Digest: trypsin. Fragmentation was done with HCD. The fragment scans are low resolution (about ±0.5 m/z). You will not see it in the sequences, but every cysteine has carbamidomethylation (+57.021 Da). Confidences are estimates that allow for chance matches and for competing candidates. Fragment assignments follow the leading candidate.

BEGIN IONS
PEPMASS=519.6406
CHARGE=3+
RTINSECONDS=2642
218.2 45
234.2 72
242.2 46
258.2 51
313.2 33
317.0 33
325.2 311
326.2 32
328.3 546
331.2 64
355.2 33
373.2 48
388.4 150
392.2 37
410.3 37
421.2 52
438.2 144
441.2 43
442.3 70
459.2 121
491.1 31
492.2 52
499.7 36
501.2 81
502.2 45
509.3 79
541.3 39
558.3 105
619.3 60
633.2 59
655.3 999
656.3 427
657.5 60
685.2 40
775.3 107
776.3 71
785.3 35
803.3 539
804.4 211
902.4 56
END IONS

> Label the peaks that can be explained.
{"y2 +AK": 218.2, "y3 +I": 331.2, "y4 +Q": 459.2, "y5 +V": 558.3, "y6 +P": 655.3, "y6^2": 328.3, "b7": 803.3, "b8 +V": 902.4, "y3-H2O": 313.2, "y4-H2O": 441.2, "b7-H2O": 785.3, "b7 isotope": 804.4}

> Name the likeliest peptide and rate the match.
GLIKEDFVPVQIAK
ID confidence: high, 99%

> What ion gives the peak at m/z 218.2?
Assignment for m/z 218.2: y2, i.e. the last 2 residues (AK), charge 1+.

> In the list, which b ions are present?
b7 and b8.